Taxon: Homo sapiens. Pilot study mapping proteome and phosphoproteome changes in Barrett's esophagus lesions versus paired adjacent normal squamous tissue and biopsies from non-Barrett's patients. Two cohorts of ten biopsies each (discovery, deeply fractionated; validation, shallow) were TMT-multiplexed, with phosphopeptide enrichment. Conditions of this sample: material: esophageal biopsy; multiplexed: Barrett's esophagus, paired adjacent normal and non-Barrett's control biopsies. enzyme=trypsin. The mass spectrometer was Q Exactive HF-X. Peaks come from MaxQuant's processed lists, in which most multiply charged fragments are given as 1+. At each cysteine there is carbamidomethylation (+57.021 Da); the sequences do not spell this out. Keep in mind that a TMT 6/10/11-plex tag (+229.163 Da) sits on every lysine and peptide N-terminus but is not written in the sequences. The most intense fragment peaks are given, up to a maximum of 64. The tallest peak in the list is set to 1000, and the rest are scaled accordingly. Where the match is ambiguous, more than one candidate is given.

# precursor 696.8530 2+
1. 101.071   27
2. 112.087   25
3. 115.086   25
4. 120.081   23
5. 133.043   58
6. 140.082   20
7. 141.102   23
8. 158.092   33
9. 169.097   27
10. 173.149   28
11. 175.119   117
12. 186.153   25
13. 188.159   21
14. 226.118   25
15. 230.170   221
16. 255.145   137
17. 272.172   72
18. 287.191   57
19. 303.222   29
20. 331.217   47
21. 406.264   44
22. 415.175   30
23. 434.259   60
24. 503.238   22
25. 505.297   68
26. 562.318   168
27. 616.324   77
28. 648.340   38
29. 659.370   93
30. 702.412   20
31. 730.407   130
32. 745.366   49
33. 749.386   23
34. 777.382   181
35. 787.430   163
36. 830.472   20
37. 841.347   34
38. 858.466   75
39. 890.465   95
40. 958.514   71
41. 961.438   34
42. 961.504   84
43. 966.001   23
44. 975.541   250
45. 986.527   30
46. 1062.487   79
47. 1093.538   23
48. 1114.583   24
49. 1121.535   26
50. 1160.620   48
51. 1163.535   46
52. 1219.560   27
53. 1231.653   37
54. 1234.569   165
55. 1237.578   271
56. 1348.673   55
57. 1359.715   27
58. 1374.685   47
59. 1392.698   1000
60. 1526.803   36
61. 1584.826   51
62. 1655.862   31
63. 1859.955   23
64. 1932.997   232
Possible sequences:
#1 TTSEELACPR | 0.99
Elemental formula: C54[13C]4H98N15[15N]O21S | Precursor mass error: -0.2 ppm | Cleavages seen: 8 of 9 | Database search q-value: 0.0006 | Taxon: Homo sapiens | Residues the ladder does not order: S3-E4
Fragment assignments: precursor = 1392.698; intact tag = 230.170; b5 = 777.382; y2-NH3 = 255.145; y1 = 175.119; b6 = 890.465; b7 = 961.504; y9 = 1062.487; y5 = 616.324; y2 = 272.172; Imm-C(cam) = 133.043; y6 = 745.366; b1 = 331.217; b4 = 648.340; y8 = 961.438; y1-NH3 = 158.092; y3-NH3 = 415.175; a1 = 303.222; b8 = 1121.535; Imm-R-NH3 = 112.087; a5 = 749.386; a8 = 1093.538; y4 = 503.238